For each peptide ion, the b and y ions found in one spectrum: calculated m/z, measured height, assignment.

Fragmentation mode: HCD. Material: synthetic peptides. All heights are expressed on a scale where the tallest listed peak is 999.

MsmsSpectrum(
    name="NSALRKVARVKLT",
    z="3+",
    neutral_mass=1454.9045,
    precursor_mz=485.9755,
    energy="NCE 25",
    ms2={786.520: (22, "y7+"), 687.451: (91, "y6+"), 671.438: (495, "y12++"), 670.399: (28, "b6+"), 668.930: (999, "b12++"), 627.922: (739, "y11++"), 612.388: (528, "b11++"), 592.404: (215, "y10++"), 548.341: (44, "b10++"), 542.305: (20, "b5+"), 535.861: (72, "y9++"), 498.807: (28, "b9++"), 460.313: (28, "y4+"), 393.763: (55, "y7++"), 385.238: (92, "b7++"), 335.703: (32, "b6++"), 273.119: (36, "b3+"), 233.150: (154, "y2+"), 202.082: (218, "b2+"), 120.066: (615, "y1+")}
)

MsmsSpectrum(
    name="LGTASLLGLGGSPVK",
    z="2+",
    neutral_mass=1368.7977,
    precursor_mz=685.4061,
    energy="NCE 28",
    ms2={1256.721: (51, "y14+"), 1223.699: (13, "b14+"), 1199.699: (31, "y13+"), 1098.652: (132, "y12+"), 1027.615: (368, "y11+"), 940.583: (200, "y10+"), 883.525: (12, "b10+"), 827.499: (604, "y9+"), 826.503: (28, "b9+"), 714.414: (999, "y8+"), 657.393: (174, "y7+"), 656.398: (87, "b7+"), 628.864: (15, "y14++"), 600.353: (40, "y13++"), 544.309: (395, "y6+"), 543.314: (141, "b6+"), 487.287: (82, "y5+"), 430.266: (34, "y4+"), 430.230: (45, "b5+"), 414.253: (6, "y9++"), 343.234: (155, "y3+"), 343.198: (59, "b4+"), 272.160: (158, "b3+"), 246.181: (9, "y2+"), 171.113: (66, "b2+"), 147.113: (77, "y1+")}
)

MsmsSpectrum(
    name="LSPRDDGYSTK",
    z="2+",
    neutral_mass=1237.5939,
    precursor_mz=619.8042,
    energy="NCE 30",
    ms2={1125.517: (58, "y10+"), 1092.496: (437, "b10+"), 1038.485: (302, "y9+"), 991.448: (568, "b9+"), 904.416: (607, "b8+"), 785.331: (68, "y7+"), 741.353: (195, "b7+"), 684.331: (664, "b6+"), 670.304: (212, "y6+"), 569.304: (233, "b5+"), 563.262: (470, "y10++"), 555.277: (542, "y5+"), 519.746: (999, "y9++"), 498.256: (45, "y4+"), 454.277: (89, "b4+"), 335.193: (459, "y3+"), 248.160: (664, "y2+"), 201.123: (283, "b2+"), 147.113: (912, "y1+")}
)

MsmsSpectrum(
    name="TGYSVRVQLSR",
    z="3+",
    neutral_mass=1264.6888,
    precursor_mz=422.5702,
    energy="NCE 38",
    ms2={602.362: (365, "y5+"), 582.828: (740, "y10++"), 554.317: (510, "y9++"), 546.296: (29, "b10++"), 503.294: (217, "y4+"), 472.785: (999, "y8++"), 429.269: (195, "y7++"), 379.735: (75, "y6++"), 375.235: (112, "y3+"), 322.140: (8, "b3+"), 262.151: (88, "y2+"), 175.119: (437, "y1+"), 159.076: (237, "b2+")}
)